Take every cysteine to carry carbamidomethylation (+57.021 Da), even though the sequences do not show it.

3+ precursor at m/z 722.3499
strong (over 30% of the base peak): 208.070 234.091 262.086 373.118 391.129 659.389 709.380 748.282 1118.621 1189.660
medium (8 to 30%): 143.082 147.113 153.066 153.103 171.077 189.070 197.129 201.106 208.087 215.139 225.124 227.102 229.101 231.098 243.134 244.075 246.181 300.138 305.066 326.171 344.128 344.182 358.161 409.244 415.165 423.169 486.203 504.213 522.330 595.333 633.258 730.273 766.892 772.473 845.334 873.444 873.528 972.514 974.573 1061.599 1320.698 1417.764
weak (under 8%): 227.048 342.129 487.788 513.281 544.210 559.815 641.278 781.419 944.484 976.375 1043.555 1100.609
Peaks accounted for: 147.113 y1 +K | 246.181 y2 +V | 409.244 y3 +Y | 522.330 y4 +L | 659.389 y5 +H | 772.473 y6 +I | 873.528 y7 +T | 974.573 y8 +T | 487.788 y8^2+ | 1061.599 y9 +S | 1118.621 y10 +G | 559.815 y10^2+ | 1189.660 y11 +A | 595.333 y11^2+ | 1320.698 y12 +M | 1417.764 y13 +P | 709.380 y13^2+ | 766.892 y14^2+ +D | 262.086 b2 +CT | 391.129 b3 +E | 504.213 b4 +L | 633.258 b5 +E | 748.282 b6 +D | 845.334 b7 +P | 976.375 b8 +M | 1100.609 y10-H2O | 244.075 b2-H2O | 373.118 b3-H2O | 486.203 b4-H2O | 730.273 b6-H2O | 234.091 a2 | 197.129 int(TI-H2O) | 201.106 int(PM-CO) | 215.139 int(TI) | 225.124 int(EL-H2O) | 229.101 int(PM) | 231.098 int(TE) | 243.134 int(EL) | 300.138 int(PMA) | 326.171 int(TEL-H2O) | 342.129 int(EDP) | 344.128 int(DPM) | 344.182 int(TEL) | 358.161 int(LED) | 415.165 int(DPMA) | 513.281 int(HLYV)
Best candidate: CTELEDPMAGSTTIHLYVK (99%)
Modifications: only the fixed ones
Molecular formula: C93H149N23O32S2
Error: +4.5 ppm
Share of listed intensity explained: 78%
Bond coverage: 17 of 18
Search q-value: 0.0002

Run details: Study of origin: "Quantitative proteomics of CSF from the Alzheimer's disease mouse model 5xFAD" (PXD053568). The biological source of the sample is Mus musculus. Experimental condition: material: cerebrospinal fluid. Cleaved with trypsin. Measured on Q Exactive HF (HCD).